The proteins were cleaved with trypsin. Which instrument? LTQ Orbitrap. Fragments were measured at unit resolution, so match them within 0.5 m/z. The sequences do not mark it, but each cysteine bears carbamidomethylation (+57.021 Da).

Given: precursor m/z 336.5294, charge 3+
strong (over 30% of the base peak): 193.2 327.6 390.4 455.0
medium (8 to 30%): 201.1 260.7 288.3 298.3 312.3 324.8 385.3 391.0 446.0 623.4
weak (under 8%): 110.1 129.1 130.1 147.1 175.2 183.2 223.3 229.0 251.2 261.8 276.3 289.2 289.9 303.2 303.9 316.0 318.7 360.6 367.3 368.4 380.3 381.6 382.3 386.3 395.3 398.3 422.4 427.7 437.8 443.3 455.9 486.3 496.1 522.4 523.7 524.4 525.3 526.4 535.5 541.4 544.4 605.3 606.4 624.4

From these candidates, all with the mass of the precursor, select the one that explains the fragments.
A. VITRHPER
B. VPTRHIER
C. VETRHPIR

Chosen: C (VETRHPIR). Matched ions (b and y): 5 for A, 4 for B and 13 for C.

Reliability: confident, 99%
Peak identities: 175.2 = y1, 288.3 = y2, 385.3 = y3, 193.2 = y3(2+), 390.4 = y6(2+), 260.7 = y6(3+), 455.0 = y7(2+), 229.0 = b2, 623.4 = b5, 312.3 = b5(2+), 446.0 = y7-H2O(2+), 605.3 = b5-H2O, 201.1 = a2, 110.1 = imm. H, 386.3 = y3 13C, 624.4 = b5 13C